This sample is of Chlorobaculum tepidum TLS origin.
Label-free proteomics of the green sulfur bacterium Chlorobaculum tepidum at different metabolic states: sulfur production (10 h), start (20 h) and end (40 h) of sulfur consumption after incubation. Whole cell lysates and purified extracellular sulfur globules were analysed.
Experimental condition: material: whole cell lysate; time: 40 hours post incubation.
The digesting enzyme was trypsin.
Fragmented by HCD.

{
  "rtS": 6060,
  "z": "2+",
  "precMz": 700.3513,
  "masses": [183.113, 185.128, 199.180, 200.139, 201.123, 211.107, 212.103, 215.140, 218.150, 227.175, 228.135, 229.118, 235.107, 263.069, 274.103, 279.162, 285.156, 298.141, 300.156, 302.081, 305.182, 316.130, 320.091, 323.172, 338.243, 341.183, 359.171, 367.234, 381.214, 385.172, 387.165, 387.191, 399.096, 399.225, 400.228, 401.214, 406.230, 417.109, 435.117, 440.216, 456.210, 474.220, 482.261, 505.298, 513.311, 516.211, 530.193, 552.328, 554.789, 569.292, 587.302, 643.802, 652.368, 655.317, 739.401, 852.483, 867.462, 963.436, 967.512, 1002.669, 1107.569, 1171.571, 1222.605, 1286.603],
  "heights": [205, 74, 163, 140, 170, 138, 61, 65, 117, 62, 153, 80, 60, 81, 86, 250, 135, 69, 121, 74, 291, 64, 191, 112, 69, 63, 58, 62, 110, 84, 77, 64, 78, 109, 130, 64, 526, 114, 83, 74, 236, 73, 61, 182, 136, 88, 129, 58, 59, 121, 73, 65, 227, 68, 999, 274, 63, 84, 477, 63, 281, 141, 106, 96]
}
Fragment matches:
y_2 +AK 218.150
y_3 +S 305.182
y_4 +T 406.230
y_5 +V 505.298
y_6 +F 652.368
y_7 +S 739.401
y_8 +I 852.483
y_9 +D 967.512
y_11 +GM[Oxidation] 1171.571
b_2 +IN 228.135
b_3 +G 285.156
y_2-NH3 201.123
y_11-CH4SO 1107.569
b_2-NH3 211.107
b_5-NH3 530.193
a_2 200.139
internal DI 229.118
internal SF 235.107
internal M[Oxidation]D 263.069
internal GM[Oxidation]D 320.091
Likeliest peptide: INGM[Oxidation]DISFVTSAK as its M+1 isotope
Est. probability: 0.90
Modified residues: oxidation on M4 | Elemental formula: C60H99N15O21S | Calculated mass: 1397.6861 Da | Share of listed intensity explained: 54% | Residues the ladder does not order: I1-N2, A12-K13